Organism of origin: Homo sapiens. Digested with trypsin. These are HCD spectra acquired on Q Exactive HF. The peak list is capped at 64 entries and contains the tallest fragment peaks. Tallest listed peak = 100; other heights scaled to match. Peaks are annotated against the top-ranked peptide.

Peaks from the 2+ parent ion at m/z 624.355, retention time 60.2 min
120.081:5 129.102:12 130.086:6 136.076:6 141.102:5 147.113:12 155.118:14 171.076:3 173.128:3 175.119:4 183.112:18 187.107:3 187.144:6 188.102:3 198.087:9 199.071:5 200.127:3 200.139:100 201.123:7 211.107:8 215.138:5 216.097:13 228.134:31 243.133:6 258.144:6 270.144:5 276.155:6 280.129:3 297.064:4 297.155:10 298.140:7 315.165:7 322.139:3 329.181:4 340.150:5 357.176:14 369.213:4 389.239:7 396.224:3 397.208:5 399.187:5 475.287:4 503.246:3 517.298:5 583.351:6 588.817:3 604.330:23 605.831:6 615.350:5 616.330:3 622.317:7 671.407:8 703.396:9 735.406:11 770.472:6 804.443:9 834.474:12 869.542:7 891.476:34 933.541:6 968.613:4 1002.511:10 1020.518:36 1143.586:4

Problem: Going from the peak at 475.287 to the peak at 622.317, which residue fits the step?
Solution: gap=147.030; residue=methionine (M) with oxidation; residue mass=147.035

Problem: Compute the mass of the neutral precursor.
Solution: Subtract 1.00728 from the m/z and multiply the result by 2: 1246.695 Da.

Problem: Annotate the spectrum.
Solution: y1 +K at 147.11, y5 at 475.29, y6 +M(+15.99) at 622.32, y7 +L at 735.41, y8 +V at 834.47, y9 +V at 933.54, b2 +QS at 216.10, b3 +V at 315.17, y1-H2O at 129.10, y1-NH3 at 130.09, y2-H2O at 200.14, y2-NH3 at 201.12, y7-CH4SO at 671.41, y8-CH4SO at 770.47, y9-CH4SO at 869.54, y10-CH4SO at 968.61, b2-H2O at 198.09, b2-NH3 at 199.07, b3-H2O at 297.16, b3-NH3 at 298.14, b4-H2O at 396.22, b4-NH3 at 397.21, a2 at 188.10, p-H2O 2+ at 615.35, int GSL at 258.14, int GSLA at 329.18

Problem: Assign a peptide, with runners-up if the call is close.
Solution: QSVVVLM(+15.99)GSLAK [0.99]
Probably mixed in: NLESTVSQIEK (2+, m/z 624.33): b2 at 228.13, y2 at 276.16, b3 at 357.18, y3 at 389.24, y4 at 517.30, y5 at 604.33, y6 at 703.40, y7 at 804.44, y8 at 891.48, y9 at 1020.52